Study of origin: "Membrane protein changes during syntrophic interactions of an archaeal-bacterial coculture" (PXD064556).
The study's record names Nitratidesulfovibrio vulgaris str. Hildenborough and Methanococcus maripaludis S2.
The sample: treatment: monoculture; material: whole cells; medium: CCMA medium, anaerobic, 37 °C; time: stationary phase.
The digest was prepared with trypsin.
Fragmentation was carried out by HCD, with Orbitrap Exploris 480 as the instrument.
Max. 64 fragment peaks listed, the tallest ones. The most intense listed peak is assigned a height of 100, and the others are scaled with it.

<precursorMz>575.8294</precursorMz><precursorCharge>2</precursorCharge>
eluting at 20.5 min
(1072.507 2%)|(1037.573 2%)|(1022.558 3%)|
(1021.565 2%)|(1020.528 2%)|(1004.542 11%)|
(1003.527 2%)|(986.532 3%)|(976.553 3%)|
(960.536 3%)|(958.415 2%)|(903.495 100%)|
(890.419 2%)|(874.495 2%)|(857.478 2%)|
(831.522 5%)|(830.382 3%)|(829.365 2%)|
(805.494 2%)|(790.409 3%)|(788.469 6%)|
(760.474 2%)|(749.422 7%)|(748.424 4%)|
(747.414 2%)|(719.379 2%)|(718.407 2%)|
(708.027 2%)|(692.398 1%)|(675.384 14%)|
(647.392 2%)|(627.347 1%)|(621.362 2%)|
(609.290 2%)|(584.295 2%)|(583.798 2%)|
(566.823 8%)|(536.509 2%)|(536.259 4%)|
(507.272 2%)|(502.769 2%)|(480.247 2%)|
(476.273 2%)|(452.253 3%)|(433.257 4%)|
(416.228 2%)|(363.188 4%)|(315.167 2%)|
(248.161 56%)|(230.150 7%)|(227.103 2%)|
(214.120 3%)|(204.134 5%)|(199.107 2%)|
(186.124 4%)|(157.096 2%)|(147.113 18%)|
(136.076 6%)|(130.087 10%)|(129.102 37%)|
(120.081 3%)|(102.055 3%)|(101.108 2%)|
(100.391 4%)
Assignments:
y1 +K: 147.113
y2 +T: 248.161
y3 +D: 363.188
y4 +I: 476.273
y6 +IE: 718.407
y7 +R: 874.495
y8 +Y: 1037.573
b3 +IYR: 433.257
b5 +IE: 675.384
b6 +I: 788.469
b7 +D: 903.495
b7^2: 452.253
b8 +T: 1004.542
y1-H2O: 129.102
y1-NH3: 130.087
y2-H2O: 230.150
y7-NH3: 857.478
b3-NH3: 416.228
b8-H2O: 986.532
a5: 647.392
a6: 760.474
a8: 976.553
precursor-H2O^2: 566.823
imm K: 101.108
imm E: 102.055
imm Y: 136.076
Match: IYRIEIDTK
Assignment confidence: 99%
Mods: none
Theoretical neutral mass: 1149.6394 Da
Share of listed intensity explained: 77%
Cleavages seen: 7 of 8
Observed mass: 1149.644 Da
Order taken from the database: I4-E5